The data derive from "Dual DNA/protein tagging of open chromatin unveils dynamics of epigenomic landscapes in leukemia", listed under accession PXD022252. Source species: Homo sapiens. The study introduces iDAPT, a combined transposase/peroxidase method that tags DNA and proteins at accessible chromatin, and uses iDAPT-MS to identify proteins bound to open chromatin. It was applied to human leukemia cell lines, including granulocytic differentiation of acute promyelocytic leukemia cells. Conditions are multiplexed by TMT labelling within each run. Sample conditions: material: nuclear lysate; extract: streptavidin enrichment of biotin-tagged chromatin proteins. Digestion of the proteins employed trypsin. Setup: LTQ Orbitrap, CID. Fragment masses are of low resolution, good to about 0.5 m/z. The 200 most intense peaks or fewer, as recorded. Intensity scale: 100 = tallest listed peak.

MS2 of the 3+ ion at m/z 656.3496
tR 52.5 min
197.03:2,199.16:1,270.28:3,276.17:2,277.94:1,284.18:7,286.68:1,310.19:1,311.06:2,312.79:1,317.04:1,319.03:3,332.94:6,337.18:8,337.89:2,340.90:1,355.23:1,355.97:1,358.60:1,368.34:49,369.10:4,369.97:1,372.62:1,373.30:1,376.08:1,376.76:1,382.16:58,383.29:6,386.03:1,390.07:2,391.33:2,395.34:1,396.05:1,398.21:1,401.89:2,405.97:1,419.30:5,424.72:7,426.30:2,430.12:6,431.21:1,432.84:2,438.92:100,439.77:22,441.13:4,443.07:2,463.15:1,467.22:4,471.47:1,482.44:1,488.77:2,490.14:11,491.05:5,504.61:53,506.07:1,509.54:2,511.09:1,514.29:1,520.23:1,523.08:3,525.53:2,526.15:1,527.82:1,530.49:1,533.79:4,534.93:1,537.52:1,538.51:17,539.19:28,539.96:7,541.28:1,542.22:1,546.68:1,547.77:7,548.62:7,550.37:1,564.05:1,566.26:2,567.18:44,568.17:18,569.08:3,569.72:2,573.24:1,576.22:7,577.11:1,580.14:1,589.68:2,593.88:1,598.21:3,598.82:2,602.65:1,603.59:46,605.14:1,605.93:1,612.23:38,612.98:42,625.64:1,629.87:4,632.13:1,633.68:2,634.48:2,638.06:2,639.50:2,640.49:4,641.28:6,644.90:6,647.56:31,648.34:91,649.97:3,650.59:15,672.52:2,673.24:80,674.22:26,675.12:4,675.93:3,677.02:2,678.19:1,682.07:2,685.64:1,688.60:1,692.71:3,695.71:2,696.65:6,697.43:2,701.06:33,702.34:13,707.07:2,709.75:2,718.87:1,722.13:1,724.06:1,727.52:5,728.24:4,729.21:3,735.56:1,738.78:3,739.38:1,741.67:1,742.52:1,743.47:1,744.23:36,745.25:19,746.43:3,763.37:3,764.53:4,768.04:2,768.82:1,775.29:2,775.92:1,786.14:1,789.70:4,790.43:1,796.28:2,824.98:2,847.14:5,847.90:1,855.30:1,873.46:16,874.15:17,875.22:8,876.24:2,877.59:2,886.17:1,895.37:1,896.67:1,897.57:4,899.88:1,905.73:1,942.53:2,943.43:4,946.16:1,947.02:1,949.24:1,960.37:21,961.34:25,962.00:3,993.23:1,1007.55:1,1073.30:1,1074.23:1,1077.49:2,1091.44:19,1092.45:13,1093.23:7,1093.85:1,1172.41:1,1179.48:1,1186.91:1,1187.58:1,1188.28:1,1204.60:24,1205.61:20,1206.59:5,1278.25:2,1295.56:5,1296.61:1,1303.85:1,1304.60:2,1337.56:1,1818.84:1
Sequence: [TMT6plex]-SLHPVLMSEAPWNTR - firm, 99%
Modifications: a TMT 6/10/11-plex tag on the N-terminus
Formula: C85[13C]4H140N23[15N]O24S
Precursor error: -1.4 ppm
Intensity explained: 55%
Bond coverage: 9 of 14
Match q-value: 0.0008
Protein match: Actin-like protein 6A (ACTL6A, O96019)
Organism: Homo sapiens
Peptide ends: one end was not made by the enzyme
Residues whose order the peaks leave open: S1-L2, P4-V5, W12-R15
Assignments:
  576.22 y4
  673.24 y5
  337.18 y5 2+
  744.23 y6
  873.46 y7
  960.37 y8
  1091.44 y9
  1204.60 y10
  701.06 y12 2+
  430.12 b2
  567.18 b3
  284.18 b3 2+
  763.37 b5
  382.16 b5 2+
  438.92 b6 2+
  504.61 b7 2+
  547.77 b8 2+
  612.23 b9 2+
  648.34 b10 2+
  539.19 a3 or b8-H2O 2+
  650.59 p-H2O 3+
  431.21 b2 M+1
  568.17 b3 M+1
  577.11 y4 M+1
  674.22 y5 M+1
  745.25 y6 M+1
  1092.45 y9 M+1